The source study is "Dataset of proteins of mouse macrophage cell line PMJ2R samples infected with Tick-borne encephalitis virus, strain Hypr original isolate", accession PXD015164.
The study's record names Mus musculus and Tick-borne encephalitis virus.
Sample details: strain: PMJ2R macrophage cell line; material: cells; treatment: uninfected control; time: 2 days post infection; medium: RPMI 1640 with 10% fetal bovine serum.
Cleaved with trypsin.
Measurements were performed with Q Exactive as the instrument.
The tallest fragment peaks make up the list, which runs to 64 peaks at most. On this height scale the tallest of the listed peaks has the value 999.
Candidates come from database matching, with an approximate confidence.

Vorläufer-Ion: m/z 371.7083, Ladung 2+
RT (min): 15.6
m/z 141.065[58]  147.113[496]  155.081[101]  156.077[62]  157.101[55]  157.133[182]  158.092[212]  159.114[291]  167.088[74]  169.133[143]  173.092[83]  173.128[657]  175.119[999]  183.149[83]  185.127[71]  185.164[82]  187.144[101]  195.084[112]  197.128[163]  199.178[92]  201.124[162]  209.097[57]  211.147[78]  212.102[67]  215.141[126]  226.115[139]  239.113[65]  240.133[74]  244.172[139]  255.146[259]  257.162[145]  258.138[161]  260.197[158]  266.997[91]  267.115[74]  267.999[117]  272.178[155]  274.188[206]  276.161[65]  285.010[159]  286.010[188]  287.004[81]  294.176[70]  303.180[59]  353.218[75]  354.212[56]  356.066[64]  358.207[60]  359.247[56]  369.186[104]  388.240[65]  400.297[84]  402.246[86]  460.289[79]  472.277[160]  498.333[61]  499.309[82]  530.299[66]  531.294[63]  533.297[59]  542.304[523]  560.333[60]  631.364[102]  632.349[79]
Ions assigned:
147.113,y1
260.197,y2
155.081,b2
Call: GPNVDIK
ID confidence: likely
Observed mass: 741.402 Da